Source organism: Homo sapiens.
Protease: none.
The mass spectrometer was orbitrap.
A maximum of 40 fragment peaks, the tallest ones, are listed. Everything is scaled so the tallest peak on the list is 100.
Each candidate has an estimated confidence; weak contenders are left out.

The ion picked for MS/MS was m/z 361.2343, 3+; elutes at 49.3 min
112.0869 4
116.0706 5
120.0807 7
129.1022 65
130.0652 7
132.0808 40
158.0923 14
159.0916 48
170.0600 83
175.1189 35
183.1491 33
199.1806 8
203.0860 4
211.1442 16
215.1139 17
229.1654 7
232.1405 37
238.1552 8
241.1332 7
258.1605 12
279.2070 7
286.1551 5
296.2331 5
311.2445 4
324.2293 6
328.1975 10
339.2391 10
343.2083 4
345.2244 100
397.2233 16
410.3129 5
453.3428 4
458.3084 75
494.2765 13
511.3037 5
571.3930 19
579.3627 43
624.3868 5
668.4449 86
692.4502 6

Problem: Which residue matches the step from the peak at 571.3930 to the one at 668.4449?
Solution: The gap amounts to 97.0519; the matching residue is proline (P) at residue mass 97.0528.

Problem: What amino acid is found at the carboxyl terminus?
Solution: R = arginine.

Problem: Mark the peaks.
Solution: 175.1189 [y1+ +R], 232.1405 [y2+ +G], 345.2244 [y3+ +I], 458.3084 [y4+ +I], 571.3930 [y5+ +I], 668.4449 [y6+ +P], 286.1551 [b2+ +WV], 511.3037 [b4+ +KP], 624.3868 [b5+ +I], 158.0923 [y1-NH3+], 215.1139 [y2-NH3+], 328.1975 [y3-NH3+], 397.2233 [b3-NH3+], 494.2765 [b4-NH3+], 258.1605 [a2+], 183.1491 [PI-CO internal], 211.1442 [PI internal], 324.2293 [PII internal], 339.2391 [KPI internal], 112.0869 [imm. R-NH3], 159.0916 [imm. W]

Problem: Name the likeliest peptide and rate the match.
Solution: WVKPIIIGR (prob. 0.99)

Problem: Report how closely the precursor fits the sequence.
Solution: Since the calculated m/z is 361.2342, the error works out to +0.3 ppm.

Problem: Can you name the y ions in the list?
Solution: y1, y2, y3, y4, y5 and y6.